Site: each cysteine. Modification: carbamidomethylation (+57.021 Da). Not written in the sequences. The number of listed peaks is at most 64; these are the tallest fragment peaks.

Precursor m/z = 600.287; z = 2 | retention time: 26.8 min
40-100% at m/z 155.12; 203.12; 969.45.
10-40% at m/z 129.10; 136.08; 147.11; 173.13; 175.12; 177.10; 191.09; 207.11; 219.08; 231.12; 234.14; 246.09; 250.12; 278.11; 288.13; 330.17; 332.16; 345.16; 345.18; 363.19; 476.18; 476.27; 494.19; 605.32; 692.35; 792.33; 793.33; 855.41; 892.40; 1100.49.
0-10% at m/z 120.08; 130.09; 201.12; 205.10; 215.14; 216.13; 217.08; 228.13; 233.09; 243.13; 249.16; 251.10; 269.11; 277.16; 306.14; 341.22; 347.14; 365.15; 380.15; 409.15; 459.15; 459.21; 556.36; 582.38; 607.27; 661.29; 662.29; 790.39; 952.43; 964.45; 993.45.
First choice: VMNYSEIESK
Est. probability: 99%
Molecular formula: C51H82N12O19S
Calculated monoisotopic mass: 1198.5540 Da
Intensity explained: 59%
Bonds covered: 9 of 9
Protein match: Clathrin interactor 1 (CLINT1, Q14677)
Stretches of unproven order: none
Peak identities: {"203.12": "a2", "969.45": "y8", "692.35": "y6", "231.12": "b2", "234.14": "y2", "345.18": "y3-18", "476.27": "y4", "855.41": "y7", "250.12": "NY-28 internal", "278.11": "NY internal", "363.19": "y3", "136.08": "immonium Y", "246.09": "MN internal", "129.10": "y1-18", "605.32": "y5", "147.11": "y1", "345.16": "b3", "330.17": "SEI internal", "494.19": "NYSE internal", "1100.49": "y9", "217.08": "SE internal", "380.15": "YSE internal", "243.13": "EI internal", "952.43": "y8-17", "347.14": "NYS-18 internal", "365.15": "NYS internal", "459.21": "SEIE internal", "216.13": "y2-18", "409.15": "MNY internal", "130.09": "y1-17", "251.10": "YS internal", "233.09": "YS-18 internal", "215.14": "EI-28 internal"}

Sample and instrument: Sample species: Homo sapiens. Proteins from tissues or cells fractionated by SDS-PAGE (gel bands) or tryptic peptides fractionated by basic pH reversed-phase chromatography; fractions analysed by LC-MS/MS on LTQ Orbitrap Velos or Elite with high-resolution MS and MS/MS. Sample details: clinical group: histologically normal; time: adult; material: monocytes; extract: basic reversed-phase peptide fractionation; method: basic reversed-phase fractionation, LTQ Orbitrap Elite; fraction: 21. Fragment ions were generated by HCD.